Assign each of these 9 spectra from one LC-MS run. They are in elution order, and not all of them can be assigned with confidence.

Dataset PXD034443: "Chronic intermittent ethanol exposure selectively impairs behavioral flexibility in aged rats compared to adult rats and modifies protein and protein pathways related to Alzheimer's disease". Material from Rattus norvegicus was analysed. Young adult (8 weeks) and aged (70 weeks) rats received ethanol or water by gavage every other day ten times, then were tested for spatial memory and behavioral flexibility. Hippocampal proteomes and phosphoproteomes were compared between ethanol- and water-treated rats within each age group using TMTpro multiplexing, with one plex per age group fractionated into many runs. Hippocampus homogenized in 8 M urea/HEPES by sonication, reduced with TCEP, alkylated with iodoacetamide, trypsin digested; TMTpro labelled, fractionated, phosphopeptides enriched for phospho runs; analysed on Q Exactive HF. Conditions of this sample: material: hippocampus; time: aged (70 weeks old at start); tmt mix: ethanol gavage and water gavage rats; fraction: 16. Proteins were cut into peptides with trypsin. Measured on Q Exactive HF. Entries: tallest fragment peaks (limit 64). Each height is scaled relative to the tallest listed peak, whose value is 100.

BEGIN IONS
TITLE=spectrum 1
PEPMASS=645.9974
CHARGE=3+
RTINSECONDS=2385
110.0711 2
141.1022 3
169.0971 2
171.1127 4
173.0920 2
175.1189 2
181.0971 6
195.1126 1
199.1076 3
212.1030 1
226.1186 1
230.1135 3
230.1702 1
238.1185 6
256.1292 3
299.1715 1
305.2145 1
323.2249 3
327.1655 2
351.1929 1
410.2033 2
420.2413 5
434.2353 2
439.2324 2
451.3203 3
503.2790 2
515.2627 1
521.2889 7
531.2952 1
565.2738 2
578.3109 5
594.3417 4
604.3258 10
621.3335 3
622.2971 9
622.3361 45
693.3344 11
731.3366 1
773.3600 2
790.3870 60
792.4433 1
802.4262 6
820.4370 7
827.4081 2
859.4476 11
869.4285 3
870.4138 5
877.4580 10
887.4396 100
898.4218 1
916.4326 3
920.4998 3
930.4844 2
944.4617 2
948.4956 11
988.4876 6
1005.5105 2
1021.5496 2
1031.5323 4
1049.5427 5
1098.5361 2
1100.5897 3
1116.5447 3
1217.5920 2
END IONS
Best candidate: (tmtpro)-N(deam)TTPTGATPPAGMASTR, confident, 99%
Fragment assignments:
887.4396,y(9)
790.3870,y(8)
622.3361,b(3)
693.3344,y(7)
948.4956,b(7)
859.4476,b(6)-H2O
877.4580,b(6)
604.3258,b(3)-H2O
622.2971,y(6)
820.4370,b(5)
521.2889,b(2)
802.4262,b(5)-H2O
238.1185,PTG-H2O internal
988.4876,y(10)
181.0971,TP-H2O internal
420.2413,b(1)
870.4138,y(9)-NH3
1049.5427,b(8)
171.1127,TP-CO internal
594.3417,a(3)
1031.5323,b(8)-H2O
1116.5447,y(12)
869.4285,y(9)-H2O
920.4998,a(7)
199.1076,TP internal
230.1135,TGA internal
141.1022,PA-CO internal
256.1292,PTG internal
175.1189,y(1)
434.2353,y(4)
930.4844,b(7)-H2O
773.3600,y(8)-NH3
169.0971,PA internal
327.1655,PTGA internal
1098.5361,y(12)-H2O
565.2738,y(5)
503.2790,b(2)-H2O
173.0920,AT internal
1021.5496,a(8)
1217.5920,y(13)
226.1186,PAG internal
212.1030,TGA-H2O internal
792.4433,a(5)
305.2145,cleaved tag
195.1126,PP internal

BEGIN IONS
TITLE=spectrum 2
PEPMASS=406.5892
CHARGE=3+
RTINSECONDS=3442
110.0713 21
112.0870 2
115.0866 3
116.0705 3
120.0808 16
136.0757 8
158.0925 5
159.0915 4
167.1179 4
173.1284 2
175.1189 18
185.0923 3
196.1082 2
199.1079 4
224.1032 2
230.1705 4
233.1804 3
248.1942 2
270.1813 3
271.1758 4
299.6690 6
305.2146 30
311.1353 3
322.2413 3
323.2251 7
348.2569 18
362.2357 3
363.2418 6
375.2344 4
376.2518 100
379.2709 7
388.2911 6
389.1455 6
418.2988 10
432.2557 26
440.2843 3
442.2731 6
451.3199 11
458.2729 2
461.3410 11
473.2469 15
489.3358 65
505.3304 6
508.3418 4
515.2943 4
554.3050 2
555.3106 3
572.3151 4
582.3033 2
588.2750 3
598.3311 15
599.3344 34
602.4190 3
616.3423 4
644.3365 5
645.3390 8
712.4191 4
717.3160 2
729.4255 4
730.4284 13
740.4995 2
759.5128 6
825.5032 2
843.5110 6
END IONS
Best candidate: (tmtpro)-ALLTT(-h2o)GSLR, likely, 65%; else (tmtpro)-ALLT(-h2o)TGSLR, unlikely, 25%
Fragment assignments (best match):
376.2518,b(1)
489.3358,b(2)
305.2146,cleaved tag
432.2557,y(4)
175.1189,y(1)
348.2569,a(1)
598.3311,y(6)-H2O
461.3410,a(2)
299.6690,y(6)-H2O^2+
158.0925,y(1)-NH3
375.2344,y(3)
616.3423,y(6)
729.4255,y(7)
515.2943,y(5)
271.1758,y(2)-NH3
602.4190,b(3)
185.0923,TT(-h2o) internal
112.0870,Imm-R-NH3

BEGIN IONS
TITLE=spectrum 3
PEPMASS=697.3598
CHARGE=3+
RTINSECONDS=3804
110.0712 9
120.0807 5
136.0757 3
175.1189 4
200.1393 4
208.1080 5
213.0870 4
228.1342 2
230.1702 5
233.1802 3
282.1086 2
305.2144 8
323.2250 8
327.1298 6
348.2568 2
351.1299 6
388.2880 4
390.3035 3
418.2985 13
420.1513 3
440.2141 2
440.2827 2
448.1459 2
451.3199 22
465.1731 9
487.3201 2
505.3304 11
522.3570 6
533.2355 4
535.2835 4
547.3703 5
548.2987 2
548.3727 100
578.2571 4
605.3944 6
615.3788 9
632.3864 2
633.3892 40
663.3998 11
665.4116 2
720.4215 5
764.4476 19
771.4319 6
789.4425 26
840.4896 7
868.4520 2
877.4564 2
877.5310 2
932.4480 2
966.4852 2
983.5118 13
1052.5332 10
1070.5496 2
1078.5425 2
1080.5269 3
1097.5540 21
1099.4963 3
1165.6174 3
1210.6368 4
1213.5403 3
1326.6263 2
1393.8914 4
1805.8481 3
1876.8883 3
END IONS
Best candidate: (tmtpro)-LSQSS(ph)PDNITDPK(tmtpro), confident, 98%
Fragment assignments:
548.3727,y(2)
633.3892,b(3)
789.4425,b(5)-H3PO4
451.3199,y(1)
764.4476,y(4)
418.2985,b(1)
663.3998,y(3)
505.3304,b(2)
615.3788,b(3)-H2O
305.2144,cleaved tag
327.1298,PDN internal
605.3944,a(3)
720.4215,b(4)
213.0870,PD internal
200.1393,NI-CO internal
1213.5403,b(8)
1099.4963,b(7)
390.3035,a(1)
487.3201,b(2)-H2O
1326.6263,b(9)
877.5310,y(5)
228.1342,NI internal
440.2141,PDNI internal

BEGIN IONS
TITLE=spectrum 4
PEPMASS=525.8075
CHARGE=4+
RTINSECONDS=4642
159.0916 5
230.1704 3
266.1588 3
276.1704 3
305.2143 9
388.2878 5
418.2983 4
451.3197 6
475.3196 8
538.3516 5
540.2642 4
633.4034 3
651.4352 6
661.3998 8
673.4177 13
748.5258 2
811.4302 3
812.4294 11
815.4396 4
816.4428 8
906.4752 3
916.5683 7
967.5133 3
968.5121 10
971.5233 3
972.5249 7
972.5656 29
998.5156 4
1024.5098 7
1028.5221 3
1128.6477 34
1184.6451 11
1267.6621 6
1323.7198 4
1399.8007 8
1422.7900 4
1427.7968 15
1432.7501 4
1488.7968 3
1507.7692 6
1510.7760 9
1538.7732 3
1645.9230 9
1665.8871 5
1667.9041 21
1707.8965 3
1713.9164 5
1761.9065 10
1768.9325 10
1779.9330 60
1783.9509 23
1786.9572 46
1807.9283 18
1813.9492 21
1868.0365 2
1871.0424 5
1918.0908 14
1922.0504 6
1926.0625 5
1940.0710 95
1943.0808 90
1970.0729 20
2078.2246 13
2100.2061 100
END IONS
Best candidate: (tmtpro)-LGWVRPDLGELSK(tmtpro), carrying a sodium ion in place of a proton (+21.982 Da) at an undetermined site, probable, 90%
Fragment assignments:
2100.2061,parent
1128.6477,b(7)
972.5656,y(6)
1184.6451,y(8)
305.2143,cleaved tag
475.3196,b(2)
661.3998,b(3)
816.4428,b(12)-H2O^2+
916.5683,b(5)
651.4352,y(3)
451.3197,y(1)
159.0916,Imm-W
1665.8871,y(12)-NH3
538.3516,y(2)
1323.7198,y(9)-NH3
1422.7900,y(10)-NH3
1432.7501,b(10)-NH3
418.2983,b(1)
633.4034,a(3)

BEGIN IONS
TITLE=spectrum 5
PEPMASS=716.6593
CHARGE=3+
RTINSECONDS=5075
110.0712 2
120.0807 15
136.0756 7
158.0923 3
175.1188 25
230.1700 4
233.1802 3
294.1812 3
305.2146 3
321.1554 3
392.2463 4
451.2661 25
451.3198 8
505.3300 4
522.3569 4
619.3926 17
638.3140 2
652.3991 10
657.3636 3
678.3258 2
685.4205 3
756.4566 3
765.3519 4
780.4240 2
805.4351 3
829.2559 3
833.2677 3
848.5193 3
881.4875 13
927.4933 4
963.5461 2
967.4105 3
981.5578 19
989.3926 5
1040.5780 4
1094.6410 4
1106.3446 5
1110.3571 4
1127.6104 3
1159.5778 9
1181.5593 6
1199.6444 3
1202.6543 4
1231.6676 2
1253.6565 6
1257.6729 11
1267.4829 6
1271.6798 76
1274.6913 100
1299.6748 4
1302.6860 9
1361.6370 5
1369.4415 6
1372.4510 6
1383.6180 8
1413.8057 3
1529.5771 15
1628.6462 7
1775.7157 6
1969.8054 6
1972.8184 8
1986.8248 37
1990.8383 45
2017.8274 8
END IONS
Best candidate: (tmtpro)-NAC(cam)DSDYDFDVFVVR with a sodium ion in place of a proton (+21.982 Da); the site is not settled, probable, 90%
Fragment assignments:
175.1188,y(1)
619.3926,y(5)
1529.5771,b(10)
120.0807,Imm-F
881.4875,y(7)
1159.5778,y(9)
1383.6180,y(11)
136.0756,Imm-Y
1628.6462,b(11)
1267.4829,b(8)
1775.7157,b(12)
989.3926,b(6)
765.3519,b(4)
305.2146,cleaved tag
158.0923,y(1)-NH3

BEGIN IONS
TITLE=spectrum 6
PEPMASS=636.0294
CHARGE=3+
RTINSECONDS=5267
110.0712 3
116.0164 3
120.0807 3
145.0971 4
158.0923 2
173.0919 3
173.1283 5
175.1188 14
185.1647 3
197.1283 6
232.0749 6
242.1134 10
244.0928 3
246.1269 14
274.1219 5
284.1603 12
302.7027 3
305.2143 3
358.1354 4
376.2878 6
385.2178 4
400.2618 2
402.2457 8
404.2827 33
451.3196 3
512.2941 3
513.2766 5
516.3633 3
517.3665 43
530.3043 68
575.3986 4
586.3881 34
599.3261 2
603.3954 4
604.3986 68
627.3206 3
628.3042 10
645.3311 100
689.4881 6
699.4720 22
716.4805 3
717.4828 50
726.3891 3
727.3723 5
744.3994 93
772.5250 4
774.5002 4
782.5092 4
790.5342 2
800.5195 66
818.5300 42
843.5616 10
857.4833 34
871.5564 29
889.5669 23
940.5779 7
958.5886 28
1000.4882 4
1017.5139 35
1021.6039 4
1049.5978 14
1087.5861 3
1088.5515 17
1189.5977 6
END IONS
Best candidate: (tmtpro)-VISLTAC(cam)LVN(deam)QNLR, confident, 99%
Fragment assignments:
645.3311,y(5)
744.3994,y(6)
530.3043,y(4)
604.3986,b(3)
800.5195,b(5)-H2O
717.4828,b(4)
517.3665,b(2)
818.5300,b(5)
1017.5139,y(8)
857.4833,y(7)
586.3881,b(3)-H2O
404.2827,b(1)
871.5564,b(6)-H2O
889.5669,b(6)
699.4720,b(4)-H2O
1088.5515,y(9)
175.1188,y(1)
246.1269,C(cam)L-CO internal
1049.5978,b(7)
628.3042,y(5)-NH3
402.2457,y(3)
689.4881,a(4)
1189.5977,y(10)
376.2878,a(1)
232.0749,AC(cam) internal
274.1219,C(cam)L internal
727.3723,y(6)-NH3
513.2766,y(4)-NH3
1021.6039,a(7)
358.1354,N(deam)QN internal
385.2178,y(3)-NH3
145.0971,TA-CO internal
1000.4882,y(8)-NH3
305.2143,cleaved tag
244.0928,N(deam)Q internal
512.2941,y(4)-H2O
173.0919,TA internal
790.5342,a(5)
158.0923,y(1)-NH3

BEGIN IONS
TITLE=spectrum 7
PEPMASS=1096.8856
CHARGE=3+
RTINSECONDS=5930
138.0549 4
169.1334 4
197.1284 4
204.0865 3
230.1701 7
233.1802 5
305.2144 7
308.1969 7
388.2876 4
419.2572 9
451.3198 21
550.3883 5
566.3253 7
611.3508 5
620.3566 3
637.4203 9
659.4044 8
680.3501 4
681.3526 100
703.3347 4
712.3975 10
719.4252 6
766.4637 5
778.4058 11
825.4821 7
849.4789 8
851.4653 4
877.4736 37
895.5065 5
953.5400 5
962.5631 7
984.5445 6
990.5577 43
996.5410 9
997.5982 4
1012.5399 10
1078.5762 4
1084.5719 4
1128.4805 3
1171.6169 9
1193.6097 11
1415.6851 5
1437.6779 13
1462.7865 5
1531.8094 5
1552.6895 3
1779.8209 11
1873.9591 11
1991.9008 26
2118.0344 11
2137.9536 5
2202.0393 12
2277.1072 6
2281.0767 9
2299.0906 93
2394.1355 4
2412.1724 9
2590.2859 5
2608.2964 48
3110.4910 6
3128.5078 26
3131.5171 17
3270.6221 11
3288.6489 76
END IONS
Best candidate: (tmtpro)-NFDPVLPPLPDNIDEDFEEESVK(tmtpro), carrying a sodium ion in place of a proton (+21.982 Da) at an undetermined site, probable, 90%
Fragment assignments:
681.3526,b(3)
2299.0906,y(17)
3288.6489,parent
2608.2964,y(20)
990.5577,b(6)
877.4736,b(5)
1991.9008,y(14)
451.3198,y(1)
2202.0393,y(16)
2118.0344,b(16)
778.4058,b(4)
1873.9591,b(14)
419.2572,b(1)
2281.0767,y(17)-H2O
637.4203,y(3)
2412.1724,y(18)
1171.6169,y(7)
849.4789,a(5)
566.3253,b(2)
305.2144,cleaved tag
962.5631,a(6)
308.1969,LPP internal
766.4637,y(4)
895.5065,y(5)
1531.8094,b(11)
1415.6851,y(9)
2590.2859,y(20)-H2O
550.3883,y(2)
197.1284,PV internal
2394.1355,b(18)
169.1334,PV-CO internal

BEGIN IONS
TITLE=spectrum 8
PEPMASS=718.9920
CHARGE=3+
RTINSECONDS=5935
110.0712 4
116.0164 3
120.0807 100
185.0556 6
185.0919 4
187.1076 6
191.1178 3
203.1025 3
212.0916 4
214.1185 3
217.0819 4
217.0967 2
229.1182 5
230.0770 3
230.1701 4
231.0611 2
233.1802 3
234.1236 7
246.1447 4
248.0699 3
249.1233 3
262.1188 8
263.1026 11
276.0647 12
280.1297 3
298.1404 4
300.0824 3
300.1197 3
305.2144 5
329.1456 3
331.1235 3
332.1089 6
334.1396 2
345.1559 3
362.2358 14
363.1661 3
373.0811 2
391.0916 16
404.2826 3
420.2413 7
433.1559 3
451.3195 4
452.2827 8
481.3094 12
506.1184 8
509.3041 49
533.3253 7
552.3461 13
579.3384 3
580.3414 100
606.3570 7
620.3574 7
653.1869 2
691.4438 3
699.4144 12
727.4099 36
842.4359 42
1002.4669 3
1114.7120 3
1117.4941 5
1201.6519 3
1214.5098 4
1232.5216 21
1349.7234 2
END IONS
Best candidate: (tmtpro)-GFAFDC(cam)DDVNFTTDNL, confident, 99%
Fragment assignments:
580.3414,b(3)
120.0807,Imm-F
509.3041,b(2)
842.4359,b(5)
727.4099,b(4)
1232.5216,b(8)
391.0916,DC(cam)D internal
362.2358,b(1)
552.3461,a(3)
699.4144,a(4)
481.3094,a(2)
276.0647,DC(cam) internal
263.1026,FD internal
506.1184,DC(cam)DD internal
262.1188,NF internal
234.1236,NF-CO internal
305.2144,cleaved tag
229.1182,y(2)-NH3
1117.4941,b(7)
185.0919,TT-H2O internal
217.0819,TD internal
1214.5098,b(8)-H2O
246.1447,y(2)
230.0770,DN internal
203.1025,TT internal
345.1559,NFT-H2O internal
1002.4669,b(6)
331.1235,TDN internal
214.1185,VN internal
329.1456,DVN internal
248.0699,DC(cam)-CO internal
249.1233,FT internal
363.1661,NFT internal
231.0611,DD internal
334.1396,AFD internal

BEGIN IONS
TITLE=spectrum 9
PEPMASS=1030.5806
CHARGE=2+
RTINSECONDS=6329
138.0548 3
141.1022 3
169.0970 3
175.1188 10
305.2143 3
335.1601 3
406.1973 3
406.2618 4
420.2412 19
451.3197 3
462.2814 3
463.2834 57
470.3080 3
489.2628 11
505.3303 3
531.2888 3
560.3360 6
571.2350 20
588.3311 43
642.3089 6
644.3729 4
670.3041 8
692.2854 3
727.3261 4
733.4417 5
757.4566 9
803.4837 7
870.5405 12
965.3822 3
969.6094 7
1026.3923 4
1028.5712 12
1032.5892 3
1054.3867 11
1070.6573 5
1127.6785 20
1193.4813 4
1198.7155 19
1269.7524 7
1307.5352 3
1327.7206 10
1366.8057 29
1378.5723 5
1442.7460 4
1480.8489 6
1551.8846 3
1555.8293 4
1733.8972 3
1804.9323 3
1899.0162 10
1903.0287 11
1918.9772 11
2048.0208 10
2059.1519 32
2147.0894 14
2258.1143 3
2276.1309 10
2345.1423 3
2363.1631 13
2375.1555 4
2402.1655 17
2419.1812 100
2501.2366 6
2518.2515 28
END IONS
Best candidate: (tmtpro)-TVLDAIDQMWLPVVR, probable, 90%
Fragment assignments:
1028.5712,y(8)
175.1188,y(1)
1327.7206,y(11)
733.4417,b(4)
406.2618,b(1)
1442.7460,y(12)
1555.8293,y(13)
1032.5892,b(7)
470.3080,y(4)
305.2143,cleaved tag
505.3303,b(2)